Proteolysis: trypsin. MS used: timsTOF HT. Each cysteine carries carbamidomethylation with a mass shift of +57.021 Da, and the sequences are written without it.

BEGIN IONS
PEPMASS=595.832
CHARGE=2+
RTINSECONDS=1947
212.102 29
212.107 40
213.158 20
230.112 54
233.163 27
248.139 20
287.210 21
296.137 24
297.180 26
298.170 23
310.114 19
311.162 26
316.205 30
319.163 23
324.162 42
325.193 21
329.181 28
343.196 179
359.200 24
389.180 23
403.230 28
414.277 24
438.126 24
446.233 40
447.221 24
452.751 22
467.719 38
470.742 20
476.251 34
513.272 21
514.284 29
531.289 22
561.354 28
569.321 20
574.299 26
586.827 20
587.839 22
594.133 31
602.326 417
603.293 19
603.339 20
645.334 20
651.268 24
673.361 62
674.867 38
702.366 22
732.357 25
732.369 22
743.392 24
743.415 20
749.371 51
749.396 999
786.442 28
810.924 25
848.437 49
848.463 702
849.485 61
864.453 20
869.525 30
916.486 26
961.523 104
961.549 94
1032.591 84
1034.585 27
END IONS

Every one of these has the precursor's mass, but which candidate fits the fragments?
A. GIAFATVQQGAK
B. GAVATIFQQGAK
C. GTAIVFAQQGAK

GTAIVFAQQGAK, labeled C. Matched fragment ions of the b and y series: 3 for A, 3 for B and 10 for C.

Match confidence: 99%
Annotated peaks: 212.102 = b3-H2O+, 230.112 = b3+, 325.193 = b4-H2O+, 343.196 = b4+, 403.230 = y4+, 531.289 = y5+, 586.827 = parent-H2O++, 602.326 = y6+, 732.369 = y7-NH3+, 749.396 = y7+, 848.463 = y8+, 916.486 = b9+, 961.549 = y9+, 1032.591 = y10+